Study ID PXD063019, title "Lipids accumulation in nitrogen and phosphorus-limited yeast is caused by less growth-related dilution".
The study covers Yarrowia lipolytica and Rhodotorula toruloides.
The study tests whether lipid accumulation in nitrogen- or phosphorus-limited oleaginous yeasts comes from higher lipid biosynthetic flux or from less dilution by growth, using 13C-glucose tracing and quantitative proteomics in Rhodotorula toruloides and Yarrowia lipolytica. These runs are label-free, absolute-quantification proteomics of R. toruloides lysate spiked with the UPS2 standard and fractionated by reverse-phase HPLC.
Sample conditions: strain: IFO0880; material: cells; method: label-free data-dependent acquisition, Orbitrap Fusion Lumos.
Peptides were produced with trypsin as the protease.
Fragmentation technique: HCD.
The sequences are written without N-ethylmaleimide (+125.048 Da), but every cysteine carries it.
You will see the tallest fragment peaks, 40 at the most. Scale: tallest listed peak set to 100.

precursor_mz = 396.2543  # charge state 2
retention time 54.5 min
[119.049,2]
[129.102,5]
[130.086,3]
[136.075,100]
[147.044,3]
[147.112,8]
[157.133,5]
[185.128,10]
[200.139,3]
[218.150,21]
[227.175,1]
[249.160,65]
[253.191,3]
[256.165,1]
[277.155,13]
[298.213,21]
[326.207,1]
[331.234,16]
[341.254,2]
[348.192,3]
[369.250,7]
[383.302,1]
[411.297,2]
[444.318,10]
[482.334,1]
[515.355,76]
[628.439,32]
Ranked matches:
  YLALLAK (secure, 99%)
Formula: C39H66N8O9; Theoretical neutral mass: 790.4953 Da; Precursor mass error: -1.6 ppm; Matched intensity: 96%; Observed mass: 790.494 Da
Fragment matches: 136.08 = Y immonium; 515.36 = y5; 249.16 = a2; 628.44 = y6; 298.21 = internal-LAL; 218.15 = y2; 331.23 = y3; 277.16 = b2; 185.13 = internal-LA; 444.32 = y4; 147.11 = y1; 369.25 = internal-ALLA; 129.10 = y1-H2O; 157.13 = internal-LA-CO; 348.19 = b3; 200.14 = y2-H2O; 130.09 = y1-NH3; 411.30 = internal-LALL; 227.18 = internal-LL